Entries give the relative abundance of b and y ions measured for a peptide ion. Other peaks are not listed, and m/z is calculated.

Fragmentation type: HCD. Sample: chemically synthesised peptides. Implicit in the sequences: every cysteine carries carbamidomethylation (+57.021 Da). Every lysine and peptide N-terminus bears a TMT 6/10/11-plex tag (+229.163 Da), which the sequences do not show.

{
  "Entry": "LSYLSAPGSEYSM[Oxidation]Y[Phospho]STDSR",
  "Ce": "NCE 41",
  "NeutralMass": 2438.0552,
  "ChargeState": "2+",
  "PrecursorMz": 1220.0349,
  "mz": [175.119, 262.151, 343.254, 377.178, 430.286, 478.226, 565.258, 593.350, 706.434, 793.466, 808.287, 864.503, 1105.609, 1234.652],
  "h": [210, 999, 360, 90, 519, 60, 40, 450, 330, 350, 30, 150, 20, 20],
  "label": ["y1", "y2", "b1", "y3", "b2", "y4", "y5", "b3", "b4", "b5", "y6", "b6", "b9", "b10"]
}

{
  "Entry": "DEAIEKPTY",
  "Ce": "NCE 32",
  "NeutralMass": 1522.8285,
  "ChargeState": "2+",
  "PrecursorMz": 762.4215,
  "mz": [283.129, 345.197, 380.182, 474.240, 545.277, 572.834, 621.361, 658.361, 671.885, 737.440, 787.404, 866.482, 979.566, 1050.603, 1144.661, 1179.646],
  "h": [20, 260, 110, 290, 280, 999, 70, 270, 240, 250, 300, 120, 70, 100, 50, 80],
  "label": ["y2", "b1", "y3", "b2", "b3", "b6++", "b7++", "b4", "b8++", "y4", "b5", "y5", "y6", "y7", "b6", "y8"]
}

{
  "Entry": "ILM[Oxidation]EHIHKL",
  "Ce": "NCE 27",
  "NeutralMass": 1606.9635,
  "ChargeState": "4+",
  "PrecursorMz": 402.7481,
  "mz": [132.102, 245.184, 292.859, 313.713, 335.873, 343.254, 370.255, 373.878, 384.885, 422.579, 435.241, 438.784, 456.338, 489.360, 491.783, 492.964, 503.306, 560.313, 576.823, 603.374, 626.419, 633.366, 732.416, 739.503, 869.475, 982.559],
  "h": [138, 15, 77, 169, 15, 999, 184, 799, 46, 61, 292, 415, 784, 569, 108, 553, 415, 138, 261, 61, 277, 46, 46, 61, 15, 15],
  "label": ["y1", "y2++", "y5+++", "y3++", "y6+++", "b1", "y4++", "b7+++", "y7+++", "y8+++", "b5++", "y5++", "b2", "y2", "b6++", "b8+++", "y6++", "b7++", "y7++", "b3", "y3", "y8++", "b4", "y4", "b5", "b6"]
}